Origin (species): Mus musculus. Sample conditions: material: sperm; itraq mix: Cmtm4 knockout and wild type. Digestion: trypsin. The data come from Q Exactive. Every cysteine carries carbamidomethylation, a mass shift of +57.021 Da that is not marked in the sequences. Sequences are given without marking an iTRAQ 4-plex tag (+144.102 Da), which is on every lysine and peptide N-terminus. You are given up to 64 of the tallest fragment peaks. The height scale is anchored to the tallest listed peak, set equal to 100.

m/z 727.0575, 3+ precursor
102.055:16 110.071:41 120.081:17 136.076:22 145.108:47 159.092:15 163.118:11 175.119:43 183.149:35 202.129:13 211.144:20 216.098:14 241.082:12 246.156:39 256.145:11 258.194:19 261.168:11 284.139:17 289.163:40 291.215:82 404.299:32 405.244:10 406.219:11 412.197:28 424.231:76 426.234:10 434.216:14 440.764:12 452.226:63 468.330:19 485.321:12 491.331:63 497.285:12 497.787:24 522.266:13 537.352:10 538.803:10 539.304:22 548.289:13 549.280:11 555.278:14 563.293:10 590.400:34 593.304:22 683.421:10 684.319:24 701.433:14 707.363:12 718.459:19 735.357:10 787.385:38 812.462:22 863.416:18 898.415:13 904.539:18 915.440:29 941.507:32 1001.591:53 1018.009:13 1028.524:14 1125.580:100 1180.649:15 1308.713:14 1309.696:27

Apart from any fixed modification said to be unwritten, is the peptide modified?
No, none.

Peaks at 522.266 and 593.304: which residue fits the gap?
The residue mass of alanine (A) is 71.037, which matches the gap of 71.038.

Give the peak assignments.
- y1 +R, 175.119
- y2 +A, 246.156
- y4 +FE, 522.266
- y5 +A, 593.304
- y7 +GH, 787.385
- y8 +Q, 915.440
- y9 +L, 1028.524
- y10 +P, 1125.580
- y10++, 563.293
- b1 +I, 258.194
- b3 +PL, 468.330
- b5 +SQ, 683.421
- b6 +E, 812.462
- b7 +E, 941.507
- y8-NH3, 898.415
- b4-H2O, 537.352
- internal-PLSQ, 426.234
- internal-PLSQE, 555.278
- internal-PLSQEE, 684.319
- imm. E, 102.055
- imm. H, 110.071
- imm. F, 120.081
- intact tag, 145.108

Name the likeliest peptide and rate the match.
IPLSQEEIPLQGHAFEAR
Match confidence: firm, 99%
Could also be: none found